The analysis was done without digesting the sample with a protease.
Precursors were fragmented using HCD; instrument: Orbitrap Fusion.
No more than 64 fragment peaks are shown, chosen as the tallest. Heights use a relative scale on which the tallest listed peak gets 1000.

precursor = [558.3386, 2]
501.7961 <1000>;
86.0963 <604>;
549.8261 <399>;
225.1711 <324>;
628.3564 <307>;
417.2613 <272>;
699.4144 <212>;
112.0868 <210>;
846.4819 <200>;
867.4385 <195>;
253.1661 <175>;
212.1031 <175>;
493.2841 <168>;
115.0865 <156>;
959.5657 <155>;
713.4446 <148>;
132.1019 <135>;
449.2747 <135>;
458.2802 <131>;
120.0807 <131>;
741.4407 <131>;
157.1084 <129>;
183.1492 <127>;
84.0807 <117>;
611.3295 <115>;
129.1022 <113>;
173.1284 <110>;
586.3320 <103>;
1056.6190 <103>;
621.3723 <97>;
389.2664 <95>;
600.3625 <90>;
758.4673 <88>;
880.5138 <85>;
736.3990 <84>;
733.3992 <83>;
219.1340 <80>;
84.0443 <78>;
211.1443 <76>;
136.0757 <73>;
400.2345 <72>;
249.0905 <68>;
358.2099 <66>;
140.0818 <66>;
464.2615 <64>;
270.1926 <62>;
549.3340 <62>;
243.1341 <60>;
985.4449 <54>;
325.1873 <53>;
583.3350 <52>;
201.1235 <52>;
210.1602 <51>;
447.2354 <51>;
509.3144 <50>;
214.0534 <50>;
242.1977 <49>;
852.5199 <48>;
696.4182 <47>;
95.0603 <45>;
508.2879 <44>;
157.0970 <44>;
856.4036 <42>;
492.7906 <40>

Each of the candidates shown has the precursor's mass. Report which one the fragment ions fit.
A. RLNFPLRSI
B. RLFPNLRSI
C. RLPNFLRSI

B
A count of matched b and y ions gives 9 for A, 11 for B and 9 for C.

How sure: secure
Fragment annotation: 132.1019 [y1]; 219.1340 [y2]; 699.4144 [y6]; 846.4819 [y7]; 959.5657 [y8]; 270.1926 [b2]; 417.2613 [b3]; 628.3564 [b5]; 741.4407 [b6]; 449.2747 [b7++]; 492.7906 [b8++]; 201.1235 [y2-H2O]; 358.2099 [y3-NH3]; 253.1661 [b2-NH3]; 400.2345 [b3-NH3]; 611.3295 [b5-NH3]; 880.5138 [b7-NH3]; 242.1977 [a2]; 389.2664 [a3]; 600.3625 [a5]; 713.4446 [a6]; 549.3340 [prec-H2O++]; 549.8261 [prec-NH3++]; 212.1031 [int(PN)]; 325.1873 [int(PNL)]; 86.0963 [L/I immonium]; 112.0868 [R-NH3 immonium]; 120.0807 [F immonium]